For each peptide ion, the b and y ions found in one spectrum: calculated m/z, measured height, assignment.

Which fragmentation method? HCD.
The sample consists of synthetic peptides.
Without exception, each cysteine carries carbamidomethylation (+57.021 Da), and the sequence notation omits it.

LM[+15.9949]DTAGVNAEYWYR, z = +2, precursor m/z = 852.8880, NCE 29
175.119 ... 0.117 [y1]
261.127 ... 0.354 [b2]
338.182 ... 0.195 [y2]
376.154 ... 0.291 [b3]
477.201 ... 0.176 [b4]
524.262 ... 0.217 [y3]
548.238 ... 0.108 [b5]
605.260 ... 0.050 [b6]
614.791 ... 0.013 [y10++]
687.325 ... 0.261 [y4]
704.328 ... 0.071 [b7]
796.346 ... 0.033 [y13++]
816.367 ... 0.189 [y5]
818.371 ... 0.017 [b8]
887.405 ... 0.246 [y6]
889.408 ... 0.021 [b9]
1001.448 ... 0.822 [y7]
1018.451 ... 0.010 [b10]
1100.516 ... 0.200 [y8]
1157.537 ... 1.000 [y9]
1228.575 ... 0.514 [y10]
1329.622 ... 0.240 [y11]
1444.649 ... 0.591 [y12]

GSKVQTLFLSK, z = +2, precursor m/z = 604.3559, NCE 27
145.061 ... 0.028 [b2]
147.113 ... 0.188 [y1]
234.145 ... 0.471 [y2]
273.156 ... 0.313 [b3]
347.229 ... 0.237 [y3]
372.224 ... 0.661 [b4]
431.245 ... 0.027 [b8++]
487.787 ... 0.015 [b9++]
494.297 ... 0.267 [y4]
500.283 ... 0.149 [b5]
531.303 ... 0.024 [b10++]
532.329 ... 0.647 [y9++]
575.845 ... 0.177 [y10++]
601.330 ... 0.079 [b6]
607.381 ... 0.146 [y5]
708.429 ... 0.425 [y6]
714.414 ... 0.121 [b7]
836.488 ... 1.000 [y7]
861.483 ... 0.137 [b8]
935.556 ... 0.986 [y8]
974.567 ... 0.202 [b9]
1061.599 ... 0.092 [b10]
1063.651 ... 0.048 [y9]

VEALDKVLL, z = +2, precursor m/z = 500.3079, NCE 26
132.102 ... 0.231 [y1]
229.118 ... 1.000 [b2]
245.186 ... 0.151 [y2]
300.155 ... 0.284 [b3]
328.684 ... 0.003 [b6++]
344.254 ... 0.010 [y3]
350.734 ... 0.015 [y6++]
378.219 ... 0.021 [b7++]
386.252 ... 0.022 [y7++]
413.239 ... 0.037 [b4]
434.761 ... 0.036 [b8++]
450.774 ... 0.021 [y8++]
472.349 ... 0.051 [y4]
587.376 ... 0.248 [y5]
656.361 ... 0.121 [b6]
700.460 ... 0.224 [y6]
755.430 ... 0.344 [b7]
771.497 ... 0.939 [y7]
868.514 ... 0.221 [b8]
900.540 ... 0.188 [y8]

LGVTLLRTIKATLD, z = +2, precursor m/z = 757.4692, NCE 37
134.045 ... 0.096 [y1]
171.113 ... 0.755 [b2]
247.129 ... 0.646 [y2]
270.181 ... 0.309 [b3]
371.229 ... 0.422 [b4]
484.313 ... 0.205 [b5]
484.319 ... 0.205 [b9++]
547.309 ... 0.225 [y5]
583.885 ... 0.810 [b11++]
634.408 ... 0.414 [b12++]
753.498 ... 0.196 [b7]
854.546 ... 0.646 [b8]
917.541 ... 0.174 [y8]
967.630 ... 0.901 [b9]
1030.625 ... 0.241 [y9]
1095.725 ... 1.000 [b10]
1143.710 ... 0.178 [y10]
1166.762 ... 0.358 [b11]
1244.757 ... 0.397 [y11]
1400.847 ... 0.186 [y13]

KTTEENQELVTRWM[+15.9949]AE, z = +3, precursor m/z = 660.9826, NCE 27
148.060 ... 0.718 [y1]
219.098 ... 0.630 [y2]
230.150 ... 0.061 [b2]
331.198 ... 0.053 [b3]
352.167 ... 0.089 [b6++]
366.133 ... 0.111 [y3]
416.196 ... 0.248 [b7++]
454.718 ... 0.081 [y7++]
460.240 ... 0.097 [b4]
480.717 ... 0.392 [b8++]
511.260 ... 0.047 [y8++]
537.259 ... 0.089 [b9++]
552.212 ... 0.099 [y4]
586.793 ... 0.056 [b10++]
589.283 ... 0.181 [b5]
637.317 ... 0.048 [b11++]
703.326 ... 0.152 [b6]
708.313 ... 0.194 [y5]
715.368 ... 0.380 [b12++]
808.407 ... 0.181 [b13++]
809.361 ... 1.000 [y6]
831.384 ... 0.304 [b7]
881.925 ... 0.544 [b14++]
908.429 ... 0.915 [y7]
917.444 ... 0.243 [b15++]
960.427 ... 0.673 [b8]
1021.514 ... 0.332 [y8]
1073.511 ... 0.289 [b9]
1150.556 ... 0.076 [y9]
1172.579 ... 0.050 [b10]

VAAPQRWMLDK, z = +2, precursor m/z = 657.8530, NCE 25
147.113 ... 0.567 [y1]
171.113 ... 0.415 [b2]
242.150 ... 0.222 [b3]
262.140 ... 0.456 [y2]
375.224 ... 0.118 [y3]
537.282 ... 1.000 [y8++]
572.800 ... 0.906 [y9++]
608.319 ... 0.257 [y10++]
940.482 ... 0.202 [b8]
1053.566 ... 0.377 [b9]
1073.556 ... 0.548 [y8]
1144.593 ... 0.229 [y9]
1168.593 ... 0.568 [b10]

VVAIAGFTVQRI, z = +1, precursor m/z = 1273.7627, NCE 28
270.181 ... 0.242 [b3]
511.324 ... 0.229 [b6]
515.330 ... 0.263 [y4]
658.392 ... 0.264 [b7]
759.440 ... 0.276 [b8]
1142.668 ... 1.000 [b11]

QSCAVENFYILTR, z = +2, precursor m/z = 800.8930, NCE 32
175.119 ... 0.151 [y1]
216.098 ... 0.102 [b2]
276.167 ... 0.137 [y2]
376.129 ... 0.111 [b3]
389.251 ... 0.268 [y3]
447.166 ... 0.088 [b4]
502.335 ... 0.162 [y4]
546.234 ... 0.019 [b5]
665.398 ... 0.270 [y5]
812.466 ... 0.200 [y6]
926.509 ... 0.480 [y7]
1055.552 ... 1.000 [y8]
1154.620 ... 0.467 [y9]
1225.658 ... 0.334 [y10]
1385.688 ... 0.258 [y11]
1472.720 ... 0.065 [y12]

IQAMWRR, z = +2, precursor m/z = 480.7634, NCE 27
175.119 ... 1.000 [y1]
242.150 ... 0.618 [b2]
313.187 ... 0.274 [b3]
360.192 ... 0.093 [y5++]
424.221 ... 0.870 [y6++]
517.299 ... 0.227 [y3]
648.340 ... 0.070 [y4]
719.377 ... 0.614 [y5]
786.408 ... 0.418 [b6]

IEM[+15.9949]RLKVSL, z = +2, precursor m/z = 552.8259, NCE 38
132.102 ... 0.322 [y1]
219.134 ... 1.000 [y2]
243.134 ... 0.315 [b2]
273.639 ... 0.018 [b4++]
318.202 ... 0.044 [y3]
390.169 ... 0.013 [b3]
394.228 ... 0.181 [b6++]
431.763 ... 0.056 [y7++]
443.763 ... 0.321 [b7++]
487.279 ... 0.108 [b8++]
496.284 ... 0.191 [y8++]
546.270 ... 0.144 [b4]
559.381 ... 0.020 [y5]
659.354 ... 0.167 [b5]
715.482 ... 0.073 [y6]
787.449 ... 0.463 [b6]
862.518 ... 0.106 [y7]
886.518 ... 0.145 [b7]
973.550 ... 0.042 [b8]
991.560 ... 0.185 [y8]

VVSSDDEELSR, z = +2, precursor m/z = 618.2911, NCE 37
175.119 ... 0.242 [y1]
199.144 ... 0.208 [b2]
262.151 ... 0.082 [y2]
373.208 ... 0.098 [b4]
375.235 ... 0.082 [y3]
504.278 ... 0.104 [y4]
633.320 ... 0.250 [y5]
748.347 ... 0.184 [y6]
863.374 ... 0.121 [y7]
950.406 ... 0.171 [y8]
1037.438 ... 1.000 [y9]
1136.507 ... 0.065 [y10]

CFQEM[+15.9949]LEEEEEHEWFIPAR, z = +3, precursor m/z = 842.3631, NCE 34
175.119 ... 0.360 [y1]
308.106 ... 0.308 [b2]
343.209 ... 1.000 [y3]
436.165 ... 0.274 [b3]
456.293 ... 0.227 [y4]
528.275 ... 0.063 [y8++]
565.208 ... 0.057 [b4]
603.361 ... 0.315 [y5]
786.360 ... 0.090 [y12++]
789.441 ... 0.621 [y6]
850.881 ... 0.137 [y13++]
907.423 ... 0.058 [y14++]
918.483 ... 0.416 [y7]
1055.542 ... 0.344 [y8]
1184.585 ... 0.072 [y9]
1313.627 ... 0.059 [y10]
1442.670 ... 0.077 [y11]
1571.713 ... 0.061 [y12]
1700.755 ... 0.048 [y13]

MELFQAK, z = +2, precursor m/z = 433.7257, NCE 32
147.113 ... 0.240 [y1]
218.150 ... 0.475 [y2]
247.142 ... 0.010 [y4++]
261.090 ... 0.710 [b2]
303.684 ... 0.015 [y5++]
346.208 ... 0.319 [y3]
374.174 ... 0.064 [b3]
493.277 ... 0.675 [y4]
521.243 ... 0.008 [b4]
606.361 ... 1.000 [y5]
735.404 ... 0.679 [y6]

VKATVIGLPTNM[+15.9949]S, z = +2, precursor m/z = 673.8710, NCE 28
228.171 ... 0.069 [b2]
253.085 ... 0.132 [y2]
299.208 ... 0.022 [b3]
367.128 ... 0.095 [y3]
400.255 ... 0.059 [b4]
440.287 ... 0.011 [b9++]
468.176 ... 0.030 [y4]
499.324 ... 0.111 [b5]
547.832 ... 0.006 [b11++]
565.229 ... 1.000 [y5]
612.408 ... 0.173 [b6]
621.350 ... 0.026 [b12++]
669.429 ... 0.072 [b7]
678.313 ... 0.036 [y6]
735.334 ... 0.051 [y7]
782.513 ... 0.359 [b8]
848.418 ... 0.064 [y8]
879.566 ... 0.016 [b9]
947.487 ... 0.009 [y9]
980.614 ... 0.032 [b10]
1094.657 ... 0.055 [b11]